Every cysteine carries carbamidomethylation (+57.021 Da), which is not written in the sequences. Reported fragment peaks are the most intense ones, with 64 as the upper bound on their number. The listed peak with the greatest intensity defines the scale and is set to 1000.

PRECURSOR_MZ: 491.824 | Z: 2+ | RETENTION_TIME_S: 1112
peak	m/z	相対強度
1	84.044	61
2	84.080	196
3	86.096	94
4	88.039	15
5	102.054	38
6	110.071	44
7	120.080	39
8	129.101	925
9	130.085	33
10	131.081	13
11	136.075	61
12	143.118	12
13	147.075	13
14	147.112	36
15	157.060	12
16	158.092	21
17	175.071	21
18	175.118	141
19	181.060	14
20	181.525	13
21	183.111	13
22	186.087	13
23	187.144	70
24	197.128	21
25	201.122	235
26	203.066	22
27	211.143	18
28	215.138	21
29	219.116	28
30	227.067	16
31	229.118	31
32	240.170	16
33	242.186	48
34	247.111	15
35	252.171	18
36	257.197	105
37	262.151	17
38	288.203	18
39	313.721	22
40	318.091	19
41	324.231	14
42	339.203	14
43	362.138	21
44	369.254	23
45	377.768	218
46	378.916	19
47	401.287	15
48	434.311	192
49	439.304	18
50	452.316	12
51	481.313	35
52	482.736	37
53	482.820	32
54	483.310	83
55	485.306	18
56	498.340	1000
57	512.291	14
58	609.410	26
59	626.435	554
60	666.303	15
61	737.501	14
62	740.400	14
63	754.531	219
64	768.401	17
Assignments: 84.080 (K-NH3 immonium), 86.096 (L/I immonium), 88.039 (a1), 158.092 (y1-NH3), 175.118 (y1), 201.122 (a2), 211.143 (internal PL), 229.118 (b2), 242.186 (internal LK), 257.197 (internal KK), 288.203 (y2), 313.721 (y5²⁺), 339.203 (b3-H2O), 369.254 (y6-NH3²⁺), 377.768 (y6²⁺), 401.287 (y3), 434.311 (y7²⁺), 481.313 (y4-NH3), 482.820 (parent-H2O²⁺), 483.310 (parent-NH3²⁺), 485.306 (b4), 498.340 (y4), 609.410 (y5-NH3), 626.435 (y5), 737.501 (y6-NH3), 754.531 (y6)
Top hit: DLKKPLLR, 0.99
Theoretical neutral mass: 981.6335 Da
Explained intensity: 65%
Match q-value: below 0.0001
Protein's organism: Pisum sativum
Observed mass: 981.633 Da

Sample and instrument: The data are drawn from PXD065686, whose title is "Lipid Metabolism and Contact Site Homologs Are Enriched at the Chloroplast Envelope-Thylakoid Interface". The sample derives from Lathyrus oleraceus. Protease for the digest: trypsin. Recorded on Orbitrap Eclipse.